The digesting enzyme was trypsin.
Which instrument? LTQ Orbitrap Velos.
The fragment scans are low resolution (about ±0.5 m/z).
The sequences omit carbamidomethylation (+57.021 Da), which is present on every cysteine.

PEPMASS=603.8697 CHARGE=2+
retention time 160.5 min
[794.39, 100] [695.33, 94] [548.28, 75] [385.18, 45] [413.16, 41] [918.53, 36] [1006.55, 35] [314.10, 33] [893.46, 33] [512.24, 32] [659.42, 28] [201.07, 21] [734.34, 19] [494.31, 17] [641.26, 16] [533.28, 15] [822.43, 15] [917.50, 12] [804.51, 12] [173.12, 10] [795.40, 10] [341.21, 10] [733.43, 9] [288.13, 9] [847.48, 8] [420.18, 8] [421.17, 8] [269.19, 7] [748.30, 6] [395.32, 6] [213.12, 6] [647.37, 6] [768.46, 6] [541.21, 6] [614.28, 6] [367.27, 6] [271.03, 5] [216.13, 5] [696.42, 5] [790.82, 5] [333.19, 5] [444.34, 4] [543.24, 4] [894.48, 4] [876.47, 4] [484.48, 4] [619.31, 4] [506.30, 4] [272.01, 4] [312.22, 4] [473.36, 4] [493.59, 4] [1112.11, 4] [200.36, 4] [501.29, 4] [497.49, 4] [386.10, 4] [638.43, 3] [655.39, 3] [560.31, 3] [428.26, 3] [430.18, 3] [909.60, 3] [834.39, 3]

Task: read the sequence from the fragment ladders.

The precursor at m/z 603.8697, charge 2+, has a neutral mass of 1205.725 Da.

y series, C-terminal residue first, counted from water plus a proton (19.018):
y2 288.13: +269.11 = a mass that would fit L/I + R
y3 385.18: +97.05 = P
y4 548.28: +163.10 = Y
y5 695.33: +147.05 = F
y6 794.39: +99.06 = V
y7 893.46: +99.07 = V
y8 1006.55: +113.09 = L/I
Final y -> MH+: 200.18 = a mass that would fit A + E, or L/I + S, or T + V

b-ion ladder, read starting at the N-terminus, from a single proton (1.007):
b2 201.07: +200.06 = a mass that would fit A + E, or L/I + S, or T + V
b3 314.10: +113.03 = L/I
b4 413.16: +99.06 = V
b5 512.24: +99.08 = V
b6 659.42: +147.18 = F
b7 822.43: +163.01 = Y
Last b ion to whole peptide (MH+, less water): 366.29 = a gap, left open

So far the sequence reads [200.06 Da]LVVFYP[269.11 Da], with masses in place of the unread parts. L stands for leucine or isoleucine, which have the same mass.

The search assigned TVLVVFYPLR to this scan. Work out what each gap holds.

Gap 200.06 -> TV (200.116)
Gap 269.11 -> LR (269.185)
Total: 1205.717 Da calculated, 1205.725 Da from the precursor.

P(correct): 0.99
Peak annotations:
173.12 a2
201.07 b2
271.03 y2-NH3
288.13 y2
314.10 b3
367.27 y3-H2O
385.18 y3
386.10 y3 iso1
395.32 b4-H2O
413.16 b4
494.31 b5-H2O
512.24 b5
548.28 y4
641.26 b6-H2O
659.42 b6
695.33 y5
696.42 y5 iso1
794.39 y6
795.40 y6 iso1
804.51 b7-H2O
822.43 b7
876.47 y7-NH3
893.46 y7
894.48 y7 iso1
1006.55 y8